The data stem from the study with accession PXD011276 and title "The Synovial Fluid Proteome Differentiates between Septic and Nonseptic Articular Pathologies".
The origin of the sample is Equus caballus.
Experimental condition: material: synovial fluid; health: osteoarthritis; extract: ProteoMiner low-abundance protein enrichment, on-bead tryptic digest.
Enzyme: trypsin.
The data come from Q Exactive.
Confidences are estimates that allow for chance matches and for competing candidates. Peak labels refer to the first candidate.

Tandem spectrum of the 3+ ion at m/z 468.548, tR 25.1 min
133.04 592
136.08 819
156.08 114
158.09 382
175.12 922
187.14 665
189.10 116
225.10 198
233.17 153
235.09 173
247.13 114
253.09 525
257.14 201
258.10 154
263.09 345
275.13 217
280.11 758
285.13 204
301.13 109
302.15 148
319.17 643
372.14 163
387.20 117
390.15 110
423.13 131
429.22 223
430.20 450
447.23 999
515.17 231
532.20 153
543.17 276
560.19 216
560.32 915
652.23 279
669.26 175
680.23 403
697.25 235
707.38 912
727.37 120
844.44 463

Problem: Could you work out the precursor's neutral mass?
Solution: First m/z − 1.00728, then × 3: 1402.622 Da.

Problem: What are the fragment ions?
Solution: {"a1": 133.04, "y1-NH3": 158.09, "y1": 175.12, "int(DH-CO)": 225.10, "int(HH-CO)": 247.13, "int(DH)": 253.09, "int(HF-CO)": 257.14, "int(HH)": 275.13, "a2": 280.11, "int(HF)": 285.13, "y3-NH3": 302.15, "y3": 319.17, "int(DHH)": 390.15, "b3": 423.13, "y4-H2O": 429.22, "y4-NH3": 430.20, "y4": 447.23, "a4": 532.20, "b4": 560.19, "y5": 560.32, "a5": 669.26, "b5": 697.25, "y6": 707.38, "y7": 844.44}

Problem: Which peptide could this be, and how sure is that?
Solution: C[+57.0215]FDHHFLQGSR, probability 99%

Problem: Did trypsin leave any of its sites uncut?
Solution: No missed sites.

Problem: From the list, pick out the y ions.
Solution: y1, y3, y4, y5, y6 and y7.

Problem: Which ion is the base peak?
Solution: The ion y4 accounts for m/z 447.23: the last 4 residues (QGSR), charge 1+.

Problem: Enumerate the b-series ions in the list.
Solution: b3, b4 and b5.